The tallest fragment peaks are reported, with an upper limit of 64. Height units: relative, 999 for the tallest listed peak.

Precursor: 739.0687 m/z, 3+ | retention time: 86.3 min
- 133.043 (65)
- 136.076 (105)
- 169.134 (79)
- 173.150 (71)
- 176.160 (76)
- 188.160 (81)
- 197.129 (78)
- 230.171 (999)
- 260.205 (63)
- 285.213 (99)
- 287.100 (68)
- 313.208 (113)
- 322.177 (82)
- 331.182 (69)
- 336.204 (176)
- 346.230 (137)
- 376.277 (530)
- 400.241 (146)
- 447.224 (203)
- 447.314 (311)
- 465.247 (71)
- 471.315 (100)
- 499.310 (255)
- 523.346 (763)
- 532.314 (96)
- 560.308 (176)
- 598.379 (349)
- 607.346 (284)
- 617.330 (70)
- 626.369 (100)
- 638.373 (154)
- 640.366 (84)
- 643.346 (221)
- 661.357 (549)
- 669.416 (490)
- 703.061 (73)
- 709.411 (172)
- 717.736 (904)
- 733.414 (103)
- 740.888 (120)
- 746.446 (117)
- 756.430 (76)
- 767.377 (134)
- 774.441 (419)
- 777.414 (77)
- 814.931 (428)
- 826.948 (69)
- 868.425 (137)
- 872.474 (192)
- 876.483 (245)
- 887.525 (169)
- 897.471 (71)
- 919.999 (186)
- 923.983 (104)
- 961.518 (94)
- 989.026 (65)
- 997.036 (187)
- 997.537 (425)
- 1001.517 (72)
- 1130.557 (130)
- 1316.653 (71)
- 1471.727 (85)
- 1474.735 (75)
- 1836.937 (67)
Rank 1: (tmt)-M(ox)SVVAPVREEYADFK(tmt)
Confidence in the match: 0.99
Precursor mass error: +3.7 ppm | Share of listed intensity explained: 48% | Bonds covered: 12 of 14 | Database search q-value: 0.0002 | Species: Mus musculus | Order taken from the database: P6-R8
Interpreted peaks:
m/z 136.08: immonium Y
m/z 230.17: intact tag
m/z 376.28: y1
m/z 400.24: b2-CH4SO
m/z 499.31: b3-CH4SO
m/z 523.35: y2
m/z 598.38: b4-CH4SO
m/z 638.37: y3
m/z 669.42: b5-CH4SO
m/z 709.41: y4
m/z 717.74: p-CH4SO 3+
m/z 733.41: b5
m/z 777.41: y11 2+
m/z 826.95: y12 2+
m/z 872.47: y5
m/z 876.48: y13 2+
m/z 920.00: y14 2+
m/z 1001.52: y6
m/z 1130.56: y7

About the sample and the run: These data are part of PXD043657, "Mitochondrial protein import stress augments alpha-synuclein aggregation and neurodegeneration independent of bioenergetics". The origin of the sample is Mus musculus. Conditions of this sample: material: spinal cord, Triton X-100 insoluble fraction; extract: 0.5% Triton X-100 insoluble fraction. Protease used: trypsin. The mass spectrometer was Orbitrap Fusion Lumos.